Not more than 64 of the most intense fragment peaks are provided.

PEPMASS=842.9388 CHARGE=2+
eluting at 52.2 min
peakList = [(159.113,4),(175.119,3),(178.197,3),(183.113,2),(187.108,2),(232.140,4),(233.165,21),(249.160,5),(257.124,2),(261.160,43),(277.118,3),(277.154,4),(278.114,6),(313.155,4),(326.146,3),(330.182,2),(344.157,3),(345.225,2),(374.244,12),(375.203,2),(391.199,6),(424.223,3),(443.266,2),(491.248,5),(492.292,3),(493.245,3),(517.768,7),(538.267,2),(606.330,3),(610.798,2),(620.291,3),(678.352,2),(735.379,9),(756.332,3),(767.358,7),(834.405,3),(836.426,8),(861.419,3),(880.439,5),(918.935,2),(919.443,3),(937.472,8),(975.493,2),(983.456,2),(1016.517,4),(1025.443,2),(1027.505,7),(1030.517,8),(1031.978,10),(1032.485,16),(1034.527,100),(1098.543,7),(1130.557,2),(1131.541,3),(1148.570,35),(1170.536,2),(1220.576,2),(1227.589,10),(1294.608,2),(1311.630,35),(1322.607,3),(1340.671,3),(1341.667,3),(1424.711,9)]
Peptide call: LFIYNPTTGE[Carbamidomethyl]FLGR
Certainty: fairly high
PTMs: carbamidomethylation on E10
Formula: C79H117N19O22
Theoretical neutral mass: 1683.8621 Da
Error: +0.6 ppm
Intensity explained: 70%
Backbone bonds with an ion: 12 of 13
Precursor neutral mass: 1683.863 Da
Order taken from the database: L1-F2
Ions assigned:
ion	m/z
y1	175.119
y2	232.140
a2	233.165
internal-IY-CO	249.160
b2	261.160
internal-IY	277.154
internal-YN	278.114
y3	345.225
b3	374.244
internal-IYN	391.199
internal-FIY	424.223
y4	492.292
y9^2+	517.768
internal-FIYN	538.267
y5	678.352
y6	735.379
y7	836.426
y8	937.472
y9-H2O	1016.517
y9	1034.527
y10-H2O	1130.557
y10-NH3	1131.541
y10	1148.570
y11-NH3	1294.608
y11	1311.630
y12	1424.711

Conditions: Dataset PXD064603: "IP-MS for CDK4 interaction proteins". Sample species: Homo sapiens. Sample conditions: strain: HEK-293T; material: cells; genotype: Flag empty vector; treatment: anti-Flag immunoprecipitation; time: 48 h after transfection; extract: Flag M2-agarose pull-down, SDS-PAGE. enzyme=trypsin. Instrument: Orbitrap Fusion Lumos, HCD.